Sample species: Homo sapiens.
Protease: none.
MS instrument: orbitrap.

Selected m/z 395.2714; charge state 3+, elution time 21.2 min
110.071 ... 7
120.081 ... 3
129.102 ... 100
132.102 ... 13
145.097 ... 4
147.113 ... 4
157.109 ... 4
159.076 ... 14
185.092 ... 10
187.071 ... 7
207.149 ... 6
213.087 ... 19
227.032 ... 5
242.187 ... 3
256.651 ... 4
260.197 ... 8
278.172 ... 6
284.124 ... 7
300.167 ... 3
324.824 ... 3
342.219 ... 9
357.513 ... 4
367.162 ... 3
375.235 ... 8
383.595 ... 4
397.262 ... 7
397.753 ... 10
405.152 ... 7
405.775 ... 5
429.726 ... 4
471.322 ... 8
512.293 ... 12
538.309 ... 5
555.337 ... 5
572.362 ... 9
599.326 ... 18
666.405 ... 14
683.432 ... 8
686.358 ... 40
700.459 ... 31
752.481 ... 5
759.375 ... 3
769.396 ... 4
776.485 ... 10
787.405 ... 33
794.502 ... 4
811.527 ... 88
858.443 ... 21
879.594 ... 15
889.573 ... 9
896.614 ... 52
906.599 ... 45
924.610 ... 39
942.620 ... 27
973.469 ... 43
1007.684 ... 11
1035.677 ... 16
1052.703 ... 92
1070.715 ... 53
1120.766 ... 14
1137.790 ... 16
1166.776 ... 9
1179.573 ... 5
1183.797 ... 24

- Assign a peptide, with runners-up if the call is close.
  RRLEKKLKI
Confidence: confident, 99%

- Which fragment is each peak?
  132.102 y1 +I
260.197 y2 +K
157.109 b2++ +RR
555.337 b4 +LE
278.172 b4++
683.432 b5 +K
342.219 b5++
811.527 b6 +K
924.610 b7 +L
1052.703 b8 +K
242.187 y2-H2O
538.309 b4-NH3
666.405 b5-NH3
794.502 b6-NH3
397.262 b6-H2O++
397.753 b6-NH3++
906.599 b7-H2O
1035.677 b8-NH3
896.614 a7
1183.797 precursor